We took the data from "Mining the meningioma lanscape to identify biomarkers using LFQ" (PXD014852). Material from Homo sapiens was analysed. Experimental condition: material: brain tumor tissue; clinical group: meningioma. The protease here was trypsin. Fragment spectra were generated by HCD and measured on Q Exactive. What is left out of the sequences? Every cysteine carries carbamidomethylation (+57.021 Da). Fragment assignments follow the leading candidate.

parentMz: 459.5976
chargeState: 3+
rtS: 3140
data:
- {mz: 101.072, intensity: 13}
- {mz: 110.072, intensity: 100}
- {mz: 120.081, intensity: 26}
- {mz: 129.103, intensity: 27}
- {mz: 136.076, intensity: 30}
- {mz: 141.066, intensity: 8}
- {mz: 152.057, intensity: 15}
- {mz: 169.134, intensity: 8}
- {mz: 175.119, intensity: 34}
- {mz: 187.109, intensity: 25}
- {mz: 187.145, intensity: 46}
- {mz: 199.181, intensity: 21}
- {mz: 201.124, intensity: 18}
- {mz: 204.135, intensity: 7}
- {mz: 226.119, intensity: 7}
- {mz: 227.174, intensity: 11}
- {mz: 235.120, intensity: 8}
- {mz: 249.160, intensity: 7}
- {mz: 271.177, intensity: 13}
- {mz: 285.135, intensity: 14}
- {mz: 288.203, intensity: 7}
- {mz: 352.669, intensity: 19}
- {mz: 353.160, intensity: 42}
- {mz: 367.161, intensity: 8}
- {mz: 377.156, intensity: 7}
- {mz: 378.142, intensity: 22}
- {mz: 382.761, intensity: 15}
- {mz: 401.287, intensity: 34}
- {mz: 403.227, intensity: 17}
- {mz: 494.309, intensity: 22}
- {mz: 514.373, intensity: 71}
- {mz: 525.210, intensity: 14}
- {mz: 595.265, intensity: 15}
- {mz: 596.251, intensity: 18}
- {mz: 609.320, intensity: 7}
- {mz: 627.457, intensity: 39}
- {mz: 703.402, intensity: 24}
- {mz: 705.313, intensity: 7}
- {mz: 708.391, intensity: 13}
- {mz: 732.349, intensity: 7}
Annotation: y1 +R 175.12, y2 +L 288.20, y3 +I 401.29, y4 +L 514.37, y5 +L 627.46, y6^2+ +H 382.76, y2-NH3 271.18, b3-H2O 377.16, b3-NH3 378.14, b4-NH3 525.21, b5-H2O 595.27, b5-NH3 596.25, b6-NH3^2+ 367.16, a1 101.07, LL-CO internal 199.18, LL internal 227.17, HF internal 285.14, immonium H 110.07, immonium F 120.08
Peptide: QEHFAHLLILR, secure
Modifications: none
Calculated monoisotopic mass: 1375.7725 Da
Precursor mass error: -1.1 ppm
Cleavages seen: 6 of 10
Protein: Alpha-1-acid glycoprotein 1 (ORM1, P02763)
Protein positions: 113-123
Organism: Homo sapiens